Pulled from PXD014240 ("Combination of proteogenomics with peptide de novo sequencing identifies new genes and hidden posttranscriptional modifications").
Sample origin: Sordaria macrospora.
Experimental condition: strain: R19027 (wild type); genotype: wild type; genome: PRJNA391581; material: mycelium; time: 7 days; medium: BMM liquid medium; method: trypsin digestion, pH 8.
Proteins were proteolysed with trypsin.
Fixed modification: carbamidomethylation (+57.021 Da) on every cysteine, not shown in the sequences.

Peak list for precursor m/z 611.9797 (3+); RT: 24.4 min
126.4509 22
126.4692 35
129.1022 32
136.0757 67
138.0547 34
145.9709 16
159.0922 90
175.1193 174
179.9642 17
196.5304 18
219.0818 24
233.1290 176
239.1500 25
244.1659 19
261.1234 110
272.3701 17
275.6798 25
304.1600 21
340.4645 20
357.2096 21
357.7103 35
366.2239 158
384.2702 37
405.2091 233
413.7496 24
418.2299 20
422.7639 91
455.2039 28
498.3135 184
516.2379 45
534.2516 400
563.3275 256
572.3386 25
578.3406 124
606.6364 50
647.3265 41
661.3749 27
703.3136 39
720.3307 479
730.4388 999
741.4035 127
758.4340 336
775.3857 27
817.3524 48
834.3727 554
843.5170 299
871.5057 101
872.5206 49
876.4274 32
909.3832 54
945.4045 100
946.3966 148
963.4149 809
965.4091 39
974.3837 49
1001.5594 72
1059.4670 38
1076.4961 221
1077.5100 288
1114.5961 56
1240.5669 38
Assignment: VRKNPYIENWETER - 99%
Modified residues: none | Share of listed intensity explained: 78% | Bond coverage: 10 of 13 | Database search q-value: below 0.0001 | Protein match: Nitronate monooxygenase domain-containing protein (SMACR_01661, A0A8S9A171) | Protein positions: 265-278 | Organism: Sordaria macrospora | Measured neutral mass: 1832.917 Da
Fragment ions:
126.4509 22 unassigned
126.4692 35 unassigned
129.1022 32 unassigned
136.0757 67 imm. Y
138.0547 34 unassigned
145.9709 16 unassigned
159.0922 90 imm. W
175.1193 174 y1
179.9642 17 unassigned
196.5304 18 unassigned
219.0818 24 unassigned
233.1290 176 int PY-CO
239.1500 25 b2-NH3
244.1659 19 unassigned
261.1234 110 int PY
272.3701 17 unassigned
275.6798 25 unassigned
304.1600 21 y2
340.4645 20 unassigned
357.2096 21 unassigned
357.7103 35 unassigned
366.2239 158 unassigned
384.2702 37 b3
405.2091 233 y3
413.7496 24 unassigned
418.2299 20 unassigned
422.7639 91 unassigned
455.2039 28 unassigned
498.3135 184 b4
516.2379 45 y4-H2O
534.2516 400 y4
563.3275 256 unassigned
572.3386 25 unassigned
578.3406 124 b5-NH3
606.6364 50 unassigned
647.3265 41 unassigned
661.3749 27 unassigned
703.3136 39 unassigned
720.3307 479 y5
730.4388 999 a6
741.4035 127 b6-NH3
758.4340 336 b6
775.3857 27 unassigned
817.3524 48 y6-NH3
834.3727 554 y6
843.5170 299 a7
871.5057 101 b7
872.5206 49 unassigned
876.4274 32 unassigned
909.3832 54 unassigned
945.4045 100 y7-H2O
946.3966 148 y7-NH3
963.4149 809 y7
965.4091 39 unassigned
974.3837 49 unassigned
1001.5594 72 unassigned
1059.4670 38 y8-NH3
1076.4961 221 y8
1077.5100 288 unassigned
1114.5961 56 b9
1240.5669 38 unassigned